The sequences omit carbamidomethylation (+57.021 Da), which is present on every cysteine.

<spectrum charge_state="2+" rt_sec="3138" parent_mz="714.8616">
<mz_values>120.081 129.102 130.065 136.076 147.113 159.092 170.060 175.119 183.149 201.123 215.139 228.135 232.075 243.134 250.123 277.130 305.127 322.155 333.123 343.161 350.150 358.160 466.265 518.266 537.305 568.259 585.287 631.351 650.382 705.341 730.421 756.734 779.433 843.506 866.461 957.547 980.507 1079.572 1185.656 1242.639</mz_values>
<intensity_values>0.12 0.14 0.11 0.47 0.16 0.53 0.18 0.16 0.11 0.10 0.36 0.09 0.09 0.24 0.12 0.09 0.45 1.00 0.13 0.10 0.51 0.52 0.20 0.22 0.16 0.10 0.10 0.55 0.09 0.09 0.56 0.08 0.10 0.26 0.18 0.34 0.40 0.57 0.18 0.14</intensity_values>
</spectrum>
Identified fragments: 322.155 is a_2; 1079.572 is y_10; 159.092 is immonium W; 350.150 is b_2; 136.076 is immonium Y; 980.507 is y_9; 215.139 is EL-CO internal; 243.134 is EL internal; 466.265 is y_4; 866.461 is y_8; 147.113 is y_1; 537.305 is y_5; 1242.639 is y_11; 129.102 is y_1-H2O; 779.433 is y_7; 650.382 is y_6
Top candidate: WYVNSELAGYVK
Reliability: firm
PTMs: none; Molecular formula: C68H97N15O19; Theoretical neutral mass: 1427.7085 Da; Explained intensity: 52%; From protein: Serine carboxypeptidase (PSYICH_LOCUS3884, A0A9P0CPU7); Neutral mass: 1427.709 Da; Stretches of unproven order: G9-V11

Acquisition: Sampled organism(s): Psylliodes chrysocephalus. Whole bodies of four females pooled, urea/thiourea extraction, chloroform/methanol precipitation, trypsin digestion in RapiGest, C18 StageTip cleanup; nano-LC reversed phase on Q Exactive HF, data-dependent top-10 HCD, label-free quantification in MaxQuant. The sample: material: whole body, adult females (pool of 4). Enzymatic digestion was performed using trypsin. Tandem mass spectra were obtained by HCD.